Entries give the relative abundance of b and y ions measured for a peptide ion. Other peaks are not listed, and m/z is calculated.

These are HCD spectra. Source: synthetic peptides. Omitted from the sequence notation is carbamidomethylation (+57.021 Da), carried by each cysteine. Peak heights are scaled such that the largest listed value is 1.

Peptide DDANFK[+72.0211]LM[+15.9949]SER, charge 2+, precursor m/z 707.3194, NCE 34
175.119 (1.000) (y1)
231.061 (0.570) (b2)
302.098 (0.343) (b3)
304.162 (0.086) (y2)
391.194 (0.291) (y3)
416.141 (0.226) (b4)
538.229 (0.584) (y4)
563.210 (0.203) (b5)
651.313 (0.660) (y5)
851.429 (0.398) (y6)
998.498 (0.499) (y7)
1112.541 (0.097) (y8)

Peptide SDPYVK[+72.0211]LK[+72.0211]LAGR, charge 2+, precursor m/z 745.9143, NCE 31
175.119 (0.348) (y1)
203.066 (0.113) (b2)
232.140 (0.414) (y2)
300.119 (0.235) (b3)
303.178 (0.309) (y3)
416.262 (0.352) (y4)
463.182 (0.225) (b4)
465.293 (0.054) (y7++)
514.827 (0.024) (y8++)
562.251 (0.184) (b5)
596.358 (0.040) (y9++)
616.378 (0.501) (y5)
644.885 (0.594) (y10++)
729.462 (0.583) (y6)
762.367 (0.080) (b6)
875.451 (0.089) (b7)
929.578 (1.000) (y7)
1028.646 (0.558) (y8)
1075.567 (0.020) (b8)
1191.710 (0.198) (y9)
1259.688 (0.003) (b10)
1288.762 (0.125) (y10)

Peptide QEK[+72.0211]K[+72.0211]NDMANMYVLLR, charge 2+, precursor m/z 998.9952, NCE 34
175.119 (1.000) (y1)
258.108 (0.112) (b2)
288.203 (0.136) (y2)
401.287 (0.281) (y3)
458.225 (0.172) (b3)
500.355 (0.100) (y4)
663.419 (0.102) (y5)
908.502 (0.139) (y7)
979.539 (0.154) (y8)
1110.580 (0.205) (y9)
1225.607 (0.161) (y10)
1339.650 (0.232) (y11)